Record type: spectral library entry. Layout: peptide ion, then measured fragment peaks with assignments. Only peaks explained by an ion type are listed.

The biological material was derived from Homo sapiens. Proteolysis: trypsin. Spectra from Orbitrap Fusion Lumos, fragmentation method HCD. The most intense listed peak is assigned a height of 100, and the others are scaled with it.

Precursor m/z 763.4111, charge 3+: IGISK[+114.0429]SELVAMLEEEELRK
- [200.141,12] "y3-NH3++"
- [523.279,18] "y8++"
- [588.793,11] "y9++"
- [624.320,16] "y10++"
- [669.015,30] "y16+++"
- [674.383,27] "y5"
- [706.711,26] "y17+++"
- [803.426,52] "y6"
- [829.443,39] "b7"
- [838.432,64] "y14++"
- [932.469,97] "y7"
- [942.526,39] "b8"
- [959.501,17] "y15++"
- [959.999,25] "y15++ iso1"
- [960.493,32] "y15++ iso2"
- [1003.015,67] "y16++"
- [1003.518,100] "y16++ iso1"
- [1045.554,82] "y8"
- [1088.067,28] "y18++"
- [1112.625,38] "b10"
- [1176.593,55] "y9"
- [1243.686,27] "b11"
- [1247.629,84] "y10"
- [1346.703,13] "y11"
ID confidence: very high